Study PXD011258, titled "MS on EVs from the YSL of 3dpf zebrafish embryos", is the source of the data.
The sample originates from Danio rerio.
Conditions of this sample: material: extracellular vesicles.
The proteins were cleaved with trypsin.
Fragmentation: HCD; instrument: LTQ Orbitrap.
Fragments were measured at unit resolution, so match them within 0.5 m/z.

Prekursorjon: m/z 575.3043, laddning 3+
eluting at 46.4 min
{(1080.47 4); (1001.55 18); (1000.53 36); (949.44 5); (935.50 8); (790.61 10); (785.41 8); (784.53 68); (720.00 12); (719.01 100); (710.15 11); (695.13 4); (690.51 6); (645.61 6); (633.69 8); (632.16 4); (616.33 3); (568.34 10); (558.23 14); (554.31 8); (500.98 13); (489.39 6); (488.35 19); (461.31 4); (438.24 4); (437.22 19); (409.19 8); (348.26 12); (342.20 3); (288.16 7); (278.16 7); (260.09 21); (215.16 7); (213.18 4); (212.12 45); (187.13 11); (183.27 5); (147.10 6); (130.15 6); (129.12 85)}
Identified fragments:
y1 +K 147.10
y2 +M 278.16
y4 +PI 488.35
y5 +K 616.33
y7²⁺ +SL 409.19
y9 +PS 1000.53
y9²⁺ 500.98
y12²⁺ +AGH 633.69
y13²⁺ +N 690.51
y14²⁺ +G 719.01
y15²⁺ +M 784.53
b2 +[Carbamidomethyl]-VM 288.16
y14-H2O²⁺ 710.15
a1 or y1-H2O 129.12
a2 or y2-H2O 260.09
y4 13C 489.39
y9 13C 1001.55
Plausible peptides: {"[Carbamidomethyl]-VMGNAGHPSSLKPIMK": "more likely than not"}